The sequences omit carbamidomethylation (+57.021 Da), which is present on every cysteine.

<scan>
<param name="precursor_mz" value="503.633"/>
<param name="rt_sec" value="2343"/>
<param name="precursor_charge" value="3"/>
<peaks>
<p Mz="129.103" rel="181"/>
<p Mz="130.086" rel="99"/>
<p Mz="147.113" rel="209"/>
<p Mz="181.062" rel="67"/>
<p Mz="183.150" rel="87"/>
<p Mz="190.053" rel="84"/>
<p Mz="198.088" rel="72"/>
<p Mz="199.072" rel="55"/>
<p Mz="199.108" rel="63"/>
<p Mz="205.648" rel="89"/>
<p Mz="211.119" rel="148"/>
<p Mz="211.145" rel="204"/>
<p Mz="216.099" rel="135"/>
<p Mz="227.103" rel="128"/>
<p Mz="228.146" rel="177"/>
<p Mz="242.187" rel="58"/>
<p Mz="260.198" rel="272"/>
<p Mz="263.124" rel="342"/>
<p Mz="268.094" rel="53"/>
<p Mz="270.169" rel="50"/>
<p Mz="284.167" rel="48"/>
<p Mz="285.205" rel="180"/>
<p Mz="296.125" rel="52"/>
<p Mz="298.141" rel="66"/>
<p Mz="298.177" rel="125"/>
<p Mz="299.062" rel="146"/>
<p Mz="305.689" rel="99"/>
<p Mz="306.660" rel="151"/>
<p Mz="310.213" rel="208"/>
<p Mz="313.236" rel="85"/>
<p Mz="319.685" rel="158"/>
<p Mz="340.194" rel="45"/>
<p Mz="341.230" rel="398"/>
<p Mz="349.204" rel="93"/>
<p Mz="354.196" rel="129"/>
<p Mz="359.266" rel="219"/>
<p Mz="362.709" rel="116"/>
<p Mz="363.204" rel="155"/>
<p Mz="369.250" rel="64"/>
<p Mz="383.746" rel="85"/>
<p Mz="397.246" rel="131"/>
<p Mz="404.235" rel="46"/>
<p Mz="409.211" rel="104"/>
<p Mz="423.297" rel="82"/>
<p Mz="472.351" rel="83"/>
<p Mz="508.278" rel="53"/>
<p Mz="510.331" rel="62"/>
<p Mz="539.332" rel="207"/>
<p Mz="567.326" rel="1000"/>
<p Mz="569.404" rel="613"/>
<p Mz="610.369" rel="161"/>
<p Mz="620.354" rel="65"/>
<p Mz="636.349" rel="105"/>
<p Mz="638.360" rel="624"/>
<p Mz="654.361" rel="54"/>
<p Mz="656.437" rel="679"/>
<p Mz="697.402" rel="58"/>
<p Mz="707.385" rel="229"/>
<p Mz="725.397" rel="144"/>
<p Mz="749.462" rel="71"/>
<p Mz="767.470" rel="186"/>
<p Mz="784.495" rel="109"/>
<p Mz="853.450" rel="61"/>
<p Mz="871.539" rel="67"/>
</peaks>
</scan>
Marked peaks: 147.11 y1, 260.20 y2, 359.27 y3, 472.35 y4, 569.40 y5, 285.21 y5 2+, 656.44 y6, 784.50 y7, 228.15 b2, 341.23 b3, 567.33 b5, 284.17 b5 2+, 638.36 b6, 319.69 b6 2+, 725.40 b7, 363.20 b7 2+, 853.45 b8, 129.10 y1-H2O, 130.09 y1-NH3, 242.19 y2-H2O, 767.47 y7-NH3, 383.75 y7-H2O 2+, 211.12 b2-NH3, 620.35 b6-H2O, 707.39 b7-H2O, 354.20 b7-H2O 2+, 313.24 a3, 539.33 a5, 610.37 a6, 697.40 a7, 183.15 LP-CO internal, 198.09 SQ-H2O internal, 199.11 PE-CO internal, 211.15 LP internal, 216.10 SQ internal, 227.10 PE internal, 298.14 PEA internal, 298.18 SPL internal, 310.21 PLV internal, 397.25 SPLV internal, 423.30 PLVL internal
Best match: ARLPEASQSPLVLK
Estimated confidence: almost certain, 99%
Other possibilities: none
Mods: none
Monoisotopic mass: 1507.8722 Da
Explained intensity: 80%
Protein's organism: Homo sapiens
Precursor neutral mass: 1507.877 Da

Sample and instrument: The biological material was derived from Homo sapiens. Tandem mass spectra were obtained by HCD.